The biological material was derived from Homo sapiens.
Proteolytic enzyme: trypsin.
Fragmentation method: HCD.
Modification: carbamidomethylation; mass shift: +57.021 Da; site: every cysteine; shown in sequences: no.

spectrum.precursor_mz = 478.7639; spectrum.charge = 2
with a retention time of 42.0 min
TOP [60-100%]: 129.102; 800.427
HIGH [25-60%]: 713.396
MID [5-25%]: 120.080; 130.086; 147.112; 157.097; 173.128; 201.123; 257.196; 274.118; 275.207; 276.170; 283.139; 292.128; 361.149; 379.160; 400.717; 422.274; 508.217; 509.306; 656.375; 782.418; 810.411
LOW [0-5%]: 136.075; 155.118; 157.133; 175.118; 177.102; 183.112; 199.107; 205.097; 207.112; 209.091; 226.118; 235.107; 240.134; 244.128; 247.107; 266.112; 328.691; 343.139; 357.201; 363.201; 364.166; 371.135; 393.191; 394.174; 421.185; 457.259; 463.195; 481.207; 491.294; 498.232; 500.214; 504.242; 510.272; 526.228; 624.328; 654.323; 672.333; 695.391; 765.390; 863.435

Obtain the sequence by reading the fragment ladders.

Neutral precursor mass: 955.513 Da, from m/z 478.7639 at charge 2+.

The y ions, taken from the C-terminus, build up from water plus a proton (19.018):
y1 147.112: +128.094 = K
y2 275.207: +128.095 = K
y3 422.274: +147.067 = F
y4 509.306: +87.032 = S
y5 656.375: +147.069 = F
y6 713.396: +57.021 = G
y7 800.427: +87.031 = S
Spacing between the final y ion and MH+: 156.09 = maybe R, or G + V; order not shown

b ions read from the N-terminal end; the starting point is a proton (1.007):
b(n) 157.097: +156.090 = maybe R, or G + V; order not shown
b(n) 244.128: +87.031 = S
b(n) 810.411: +566.283 = an open gap
End of the b ladder to MH+ - H2O: 128.10 = K

Result: (156.090 Da)SGFSFKK, incomplete where a mass is shown.

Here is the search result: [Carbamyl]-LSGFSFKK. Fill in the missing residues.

156.090: [Carbamyl]-L, 156.090 by calculation
The peptide's calculated mass is 955.513 Da.

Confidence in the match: very strong, 99%
Marked peaks:
imm F 120.080
a1 129.102
y1-17 130.086
y1 147.112
b1 157.097
internal-GF-28 177.102
internal-GF 205.097
internal-FS-28 207.112
b2-18 226.118
internal-FS 235.107
b2 244.128
y2-18 257.196
internal-SGF-18 274.118
y2 275.207
internal-FK 276.170
b3-18 283.139
internal-SGF 292.128
y5(2+) 328.691
y6(2+) 357.201
internal-SFK 363.201
internal-SGFS 379.160
y7(2+) 400.717
y3 422.274
y4-18 491.294
y4 509.306
internal-FSFK 510.272
y5 656.375
y6-18 695.391
y6 713.396
y7-18 782.418
y7 800.427
b7 810.411